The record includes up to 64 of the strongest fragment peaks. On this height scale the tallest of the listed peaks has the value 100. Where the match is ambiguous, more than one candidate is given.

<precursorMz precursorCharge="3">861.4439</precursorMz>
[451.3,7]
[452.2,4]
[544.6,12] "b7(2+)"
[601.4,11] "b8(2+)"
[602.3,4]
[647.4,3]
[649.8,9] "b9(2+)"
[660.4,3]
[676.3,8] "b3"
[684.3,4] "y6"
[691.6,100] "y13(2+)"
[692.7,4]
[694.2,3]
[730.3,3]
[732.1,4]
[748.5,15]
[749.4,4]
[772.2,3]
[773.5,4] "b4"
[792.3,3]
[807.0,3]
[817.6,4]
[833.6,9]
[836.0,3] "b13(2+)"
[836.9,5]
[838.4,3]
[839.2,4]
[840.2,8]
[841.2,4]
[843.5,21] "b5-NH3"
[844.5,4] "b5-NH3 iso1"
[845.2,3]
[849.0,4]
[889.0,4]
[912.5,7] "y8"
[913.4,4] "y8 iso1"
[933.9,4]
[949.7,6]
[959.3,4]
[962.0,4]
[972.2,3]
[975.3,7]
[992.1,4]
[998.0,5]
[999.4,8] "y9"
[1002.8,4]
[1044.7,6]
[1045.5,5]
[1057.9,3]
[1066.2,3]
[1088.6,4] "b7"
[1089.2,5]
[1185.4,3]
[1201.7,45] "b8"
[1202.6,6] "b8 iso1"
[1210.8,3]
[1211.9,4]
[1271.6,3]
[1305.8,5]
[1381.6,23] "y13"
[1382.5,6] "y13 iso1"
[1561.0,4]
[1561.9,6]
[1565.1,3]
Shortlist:
1) [TMTpro]-EELPSDLLPPTSSPMPSPMPR (prob. 0.90)
Modifications: a TMTpro tag on the N-terminus
Calculated monoisotopic mass: 2581.3093 Da
Error: +0.2 ppm
Matched intensity: 58%
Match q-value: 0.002
Neutral mass: 2581.310 Da
Stretches of unproven order: E1-L3, S5-L7, P10-S12, P14-M15, P16-R21

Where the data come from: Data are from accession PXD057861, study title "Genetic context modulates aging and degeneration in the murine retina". Species of origin: Mus musculus. The digestion used trypsin. Note that the data were acquired on Orbitrap Eclipse with CID fragmentation. Fragment m/z values are accurate only to about 0.5.